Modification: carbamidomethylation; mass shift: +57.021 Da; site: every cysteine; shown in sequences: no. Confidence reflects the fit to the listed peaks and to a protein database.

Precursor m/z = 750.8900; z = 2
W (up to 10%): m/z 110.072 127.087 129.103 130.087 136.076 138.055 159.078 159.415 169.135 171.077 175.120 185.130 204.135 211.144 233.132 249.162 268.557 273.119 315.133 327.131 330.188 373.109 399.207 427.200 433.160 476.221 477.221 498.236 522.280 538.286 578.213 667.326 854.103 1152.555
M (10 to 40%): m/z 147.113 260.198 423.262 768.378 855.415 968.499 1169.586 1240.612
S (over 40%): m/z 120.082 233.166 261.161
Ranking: {"FLASNLSTEDYIK": "good, 90%"}
PTMs: none | From protein: THO complex subunit 2 (THOC2, Q8NI27) | Location: 783-795 | Organism: Homo sapiens
Assigned peaks: 147.11 [y1], 260.20 [y2], 423.26 [y3], 538.29 [y4], 768.38 [y6], 855.42 [y7], 968.50 [y8], 1240.61 [y11], 261.16 [b2], 129.10 [y1-H2O], 130.09 [y1-NH3], 1152.56 [y10-NH3], 233.17 [a2], 159.08 [internal-AS], 185.13 [internal-LA], 273.12 [internal-ASN], 433.16 [internal-STED], 120.08 [imm F], 136.08 [imm Y]

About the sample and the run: The sample under study is from Homo sapiens. Fragmentation used: HCD.